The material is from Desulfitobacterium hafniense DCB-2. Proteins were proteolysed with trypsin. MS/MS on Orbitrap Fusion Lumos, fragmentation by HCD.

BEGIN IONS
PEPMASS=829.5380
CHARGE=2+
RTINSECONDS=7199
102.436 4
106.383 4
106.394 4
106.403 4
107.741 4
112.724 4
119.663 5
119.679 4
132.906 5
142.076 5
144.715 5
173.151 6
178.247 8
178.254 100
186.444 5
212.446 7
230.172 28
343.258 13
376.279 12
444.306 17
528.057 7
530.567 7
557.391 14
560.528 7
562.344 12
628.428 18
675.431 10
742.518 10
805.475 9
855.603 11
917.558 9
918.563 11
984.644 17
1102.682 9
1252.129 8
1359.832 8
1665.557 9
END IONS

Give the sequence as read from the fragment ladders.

The neutral mass calculated from the precursor m/z 829.5380 and charge 2+ is 1657.061 Da.

Series: y; read from: C-terminus; start: water plus a proton (19.018):
y1 376.279: +357.261 = K(+229.16)
y? 562.344: +186.065 = a gap (could be W, or A + D, or E + G, in either order)
y? 675.431: +113.087 = L/I
y? 917.558: +242.127 = a gap (could be E + L/I, in either order)
How far from the last y ion to MH+? 740.51 = a stretch of undetermined residues

The b-ion series, read from the N-terminus, with a start of 1.007 (one proton):
b1 343.258: +342.251 = L/I with the terminal +229.16
b2 444.306: +101.048 = T
b3 557.391: +113.085 = L/I
b4 628.428: +71.037 = A

Across the two ladders, b 628.428 to the complement of y 917.558: 113.09 = L/I

Sequence with mass gaps: (+229.16)-LTLAL[242.127 Da]L[186.065 Da]K(+229.16). Read L as L or I.

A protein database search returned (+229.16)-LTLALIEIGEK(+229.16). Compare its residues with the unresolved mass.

IE weighs 242.127, for the gap of 242.127.
GE weighs 186.064, for the gap of 186.065.
The whole peptide comes to 1657.043 Da, against 1657.061 measured.

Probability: 99%
Annotation: intact tag 230.172; b1 343.258; y1 376.279; b2 444.306; b3 557.391; y3 562.344; b4 628.428; y4 675.431; y6 917.558; y6 M+1 918.563